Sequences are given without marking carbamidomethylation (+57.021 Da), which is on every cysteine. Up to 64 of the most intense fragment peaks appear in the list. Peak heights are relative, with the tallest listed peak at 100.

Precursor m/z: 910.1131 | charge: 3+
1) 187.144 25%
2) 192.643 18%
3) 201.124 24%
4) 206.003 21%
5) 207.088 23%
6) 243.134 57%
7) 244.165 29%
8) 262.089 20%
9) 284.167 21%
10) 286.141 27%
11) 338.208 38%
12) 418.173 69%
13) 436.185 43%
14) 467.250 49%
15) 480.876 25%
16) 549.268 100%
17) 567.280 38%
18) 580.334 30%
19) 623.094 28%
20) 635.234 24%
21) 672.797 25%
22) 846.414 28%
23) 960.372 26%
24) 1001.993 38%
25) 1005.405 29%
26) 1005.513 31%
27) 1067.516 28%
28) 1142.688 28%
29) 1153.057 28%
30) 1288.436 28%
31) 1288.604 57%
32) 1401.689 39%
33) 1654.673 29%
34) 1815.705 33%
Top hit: [Gln->pyro-Glu]-QLLELFEDNEIITAENDVNTEAPK, probable
Modifications: cyclisation to pyroglutamate on the N-terminus | Calculated mass: 2727.3127 Da | Precursor mass error: +1.8 ppm | Backbone bonds with an ion: 6 of 23 | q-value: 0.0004 | From protein: Serine/threonine-protein kinase KIC1 (KIC1, P38692) | Location: 482-505 | Neutral mass: 2727.317 Da | Order taken from the database: Q1-L3, F6-I11, T13-A22, P23-K24
What each peak is: 244.165 = y2 +PK; 1288.604 = y12; 1401.689 = y13 +I; 338.208 = b3 +[Gln->pyro-Glu]-QLL; 467.250 = b4 +E; 580.334 = b5 +L; 1067.516 = b9-H2O

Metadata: The sample was prepared from Saccharomyces cerevisiae. Proteins were proteolysed with trypsin. Note that the instrument was Orbitrap Fusion Lumos. Fragments with a clear isotope pattern were recalculated as singly charged ions.